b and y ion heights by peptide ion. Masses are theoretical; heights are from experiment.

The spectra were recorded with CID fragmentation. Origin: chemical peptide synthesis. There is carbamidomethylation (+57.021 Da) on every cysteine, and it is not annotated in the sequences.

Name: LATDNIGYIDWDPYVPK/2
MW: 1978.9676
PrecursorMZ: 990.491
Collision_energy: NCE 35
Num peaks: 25
343.234 60 y3
401.203 20 b4
506.297 10 y4
515.246 50 b5
566.787 20 y9(2+)
603.350 549 y5
628.330 170 b6
685.352 30 b7
718.377 240 y6
848.415 110 b8
898.430 50 y15(2+)
904.456 220 y7
933.949 20 y16(2+)
961.499 200 b9
1019.483 569 y8
1076.526 130 b10
1132.567 500 y9
1262.605 100 b11
1295.631 180 y10
1352.652 999 y11
1377.632 340 b12
1465.736 90 y12
1579.779 50 y13
1637.748 50 b14
1736.817 430 b15

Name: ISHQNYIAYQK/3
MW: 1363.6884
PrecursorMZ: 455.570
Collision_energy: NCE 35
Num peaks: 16
255.140 30 y4(2+)
311.682 60 y5(2+)
372.177 270 b6(2+)
393.213 20 y6(2+)
428.719 240 b7(2+)
438.235 140 y3
464.238 10 b8(2+)
509.272 999 y4
514.264 10 y8(2+)
580.284 20 b5
582.793 20 y9(2+)
609.799 10 b10(2+)
622.356 300 y5
626.309 60 y10(2+)
743.347 270 b6
856.431 20 b7

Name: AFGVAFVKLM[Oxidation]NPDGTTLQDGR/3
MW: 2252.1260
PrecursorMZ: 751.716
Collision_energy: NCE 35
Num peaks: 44
219.113 10 b2
232.140 30 y2
276.134 30 b3
345.182 20 y6(2+)
347.167 90 y3
375.203 80 b4
424.217 10 y8(2+)
446.240 60 b5
475.226 50 y4
530.257 120 y10(2+)
540.799 30 b10(2+)
587.278 70 y11(2+)
588.310 100 y5
593.308 100 b6
597.821 40 b11(2+)
646.347 50 b12(2+)
660.796 50 y12(2+)
689.358 90 y6
692.377 260 b7
703.860 90 b13(2+)
717.338 100 y13(2+)
732.371 130 b14(2+)
781.386 170 y14(2+)
782.895 80 b15(2+)
790.405 30 y7
820.472 40 b8
830.920 240 y15(2+)
833.419 70 b16(2+)
847.427 100 y8
889.961 40 b17(2+)
904.454 450 y16(2+)
933.556 40 b9
939.973 999 y17(2+)
953.990 30 b18(2+)
962.454 30 y9
989.507 70 y18(2+)
1011.504 70 b19(2+)
1018.018 300 y19(2+)
1040.014 80 b20(2+)
1059.506 60 y10
1080.591 50 b10
1091.552 10 y20(2+)
1173.549 20 y11
1194.634 40 b11

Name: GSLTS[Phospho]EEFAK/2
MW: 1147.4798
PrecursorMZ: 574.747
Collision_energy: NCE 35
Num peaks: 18
218.150 30 y2
258.145 40 b3
312.155 10 y5(2+)
359.193 70 b4
365.218 90 y3
395.655 40 y6(2+)
446.178 160 y7(2+)
494.261 90 y4
502.720 170 y8(2+)
526.191 440 b5
546.236 999 y9(2+)
623.304 60 y5
655.233 10 b6
784.276 20 b7
790.302 130 y6
891.350 150 y7
931.344 10 b8
1002.382 40 b9

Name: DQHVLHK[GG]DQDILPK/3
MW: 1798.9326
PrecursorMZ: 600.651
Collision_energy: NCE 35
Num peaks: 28
244.093 420 b2
357.250 80 y3
365.685 40 b6(2+)
381.152 120 b3
414.727 10 y7(2+)
470.334 240 y4
480.220 140 b4
486.754 170 b7(2+)
535.796 170 y8(2+)
544.268 270 b8(2+)
585.361 110 y5
593.304 70 b5
604.325 30 y9(2+)
608.297 60 b9(2+)
660.867 310 y10(2+)
665.810 300 b10(2+)
710.401 400 y11(2+)
713.419 220 y6
722.352 300 b11(2+)
730.363 110 b6
778.931 999 y12(2+)
827.421 100 b13(2+)
828.446 100 y7
842.960 40 y13(2+)
972.501 40 b7
1070.584 30 y8
1087.528 20 b8
1207.643 10 y9

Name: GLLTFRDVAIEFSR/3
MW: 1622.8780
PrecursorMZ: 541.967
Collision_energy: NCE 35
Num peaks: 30
171.113 40 b2
175.119 30 y1
262.151 70 y2
269.635 20 y4(2+)
284.197 80 b3
344.711 10 b6(2+)
361.695 60 y6(2+)
385.245 80 b4
402.224 20 b7(2+)
409.219 569 y3
411.229 60 y7(2+)
451.758 160 b8(2+)
487.277 250 b9(2+)
532.313 20 b5
543.819 20 b10(2+)
546.793 30 y9(2+)
608.340 150 b11(2+)
620.328 170 y10(2+)
651.346 440 y5
670.852 470 y11(2+)
681.874 70 b12(2+)
688.414 70 b6
722.383 330 y6
725.390 20 b13(2+)
727.394 999 y12(2+)
803.441 40 b7
902.509 100 b8
936.479 10 y8
973.547 270 b9
1086.631 20 b10

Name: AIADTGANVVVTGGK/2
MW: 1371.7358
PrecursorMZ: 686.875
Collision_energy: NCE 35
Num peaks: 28
204.134 10 y2
256.166 90 b3
261.156 140 y3
362.203 549 y4
371.193 120 b4
461.272 470 y5
472.240 310 b5
501.783 70 y11(2+)
529.262 120 b6
559.296 40 y12(2+)
560.340 509 y6
594.815 719 y13(2+)
600.299 150 b7
651.357 60 y14(2+)
659.409 180 y7
714.342 70 b8
773.452 440 y8
813.410 260 b9
844.489 320 y9
901.510 999 y10
912.479 280 b10
1002.558 500 y11
1011.547 380 b11
1112.595 150 b12
1117.585 380 y12
1169.616 30 b13
1188.622 549 y13
1226.638 20 b14

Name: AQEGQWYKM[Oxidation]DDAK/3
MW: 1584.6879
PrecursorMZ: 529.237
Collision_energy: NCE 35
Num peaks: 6
200.103 80 b2
218.150 50 y2
329.146 20 b3
629.282 130 y10(2+)
684.780 110 b11(2+)
693.803 999 y11(2+)